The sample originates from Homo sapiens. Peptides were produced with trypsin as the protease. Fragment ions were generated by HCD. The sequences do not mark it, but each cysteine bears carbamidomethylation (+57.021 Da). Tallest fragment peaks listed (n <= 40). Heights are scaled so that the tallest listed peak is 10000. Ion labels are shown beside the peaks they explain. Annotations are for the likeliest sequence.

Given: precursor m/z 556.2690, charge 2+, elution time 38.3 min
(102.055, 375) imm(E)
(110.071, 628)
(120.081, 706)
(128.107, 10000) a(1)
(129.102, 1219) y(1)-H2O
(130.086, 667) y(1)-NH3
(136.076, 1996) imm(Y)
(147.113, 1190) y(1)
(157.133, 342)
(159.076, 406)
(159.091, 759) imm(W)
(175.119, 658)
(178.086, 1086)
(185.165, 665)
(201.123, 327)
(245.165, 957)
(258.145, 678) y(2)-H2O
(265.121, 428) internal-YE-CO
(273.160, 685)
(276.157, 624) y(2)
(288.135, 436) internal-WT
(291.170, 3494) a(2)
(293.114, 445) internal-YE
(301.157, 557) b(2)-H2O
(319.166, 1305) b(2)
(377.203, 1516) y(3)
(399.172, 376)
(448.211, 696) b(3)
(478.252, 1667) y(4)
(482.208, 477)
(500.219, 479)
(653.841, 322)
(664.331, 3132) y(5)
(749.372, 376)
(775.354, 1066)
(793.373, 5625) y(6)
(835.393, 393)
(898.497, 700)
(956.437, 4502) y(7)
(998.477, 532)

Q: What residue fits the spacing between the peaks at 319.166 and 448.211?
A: Gap: 129.045 | Match: glutamate (E) | Residue mass: 129.043

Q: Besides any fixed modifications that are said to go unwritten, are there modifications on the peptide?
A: Yes, the peptide is modified: acetylation on the N-terminus.

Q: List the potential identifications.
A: [Acetyl]-LYEWTTEK
Assignment confidence: 99%
Competing matches: n/a

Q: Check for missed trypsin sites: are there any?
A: No, none.

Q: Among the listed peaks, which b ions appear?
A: b2 and b3.